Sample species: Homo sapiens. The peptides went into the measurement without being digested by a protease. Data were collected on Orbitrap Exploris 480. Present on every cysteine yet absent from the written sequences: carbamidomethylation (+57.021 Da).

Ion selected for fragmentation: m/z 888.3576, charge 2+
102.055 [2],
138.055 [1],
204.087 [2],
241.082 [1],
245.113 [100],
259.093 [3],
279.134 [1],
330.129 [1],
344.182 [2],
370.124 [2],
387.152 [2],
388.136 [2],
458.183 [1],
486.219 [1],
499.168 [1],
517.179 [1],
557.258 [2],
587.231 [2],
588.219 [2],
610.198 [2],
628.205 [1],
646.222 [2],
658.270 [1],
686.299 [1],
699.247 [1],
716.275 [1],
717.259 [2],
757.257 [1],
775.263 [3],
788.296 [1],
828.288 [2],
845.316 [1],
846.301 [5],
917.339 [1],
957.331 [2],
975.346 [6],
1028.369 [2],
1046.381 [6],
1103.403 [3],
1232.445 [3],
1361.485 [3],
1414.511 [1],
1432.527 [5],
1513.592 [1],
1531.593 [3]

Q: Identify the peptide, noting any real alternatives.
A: EEEEEEAEAGEEAVPE - near certain

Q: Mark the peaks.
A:
y2 245.113
y3 344.182
b2 259.093
b3 388.136
b4 517.179
b5 646.222
b6 775.263
b7 846.301
b8 975.346
b9 1046.381
b10 1103.403
b11 1232.445
b12 1361.485
b13 1432.527
b14 1531.593
b2-H2O 241.082
b3-H2O 370.124
b4-H2O 499.168
b5-H2O 628.205
b6-H2O 757.257
b7-H2O 828.288
b8-H2O 957.331
b9-H2O 1028.369
b13-H2O 1414.511
b14-H2O 1513.592
a1 102.055
int. EEA 330.129
int. EAGE 387.152

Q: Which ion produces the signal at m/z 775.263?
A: m/z 775.263 corresponds to b6, i.e. the first 6 residues (EEEEEE), charge 1+.

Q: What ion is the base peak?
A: That peak, m/z 245.113, is y2: the last 2 residues (PE), charge 1+.

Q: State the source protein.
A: Chromogranin-A (CHGA, P10645), residues 231 to 246.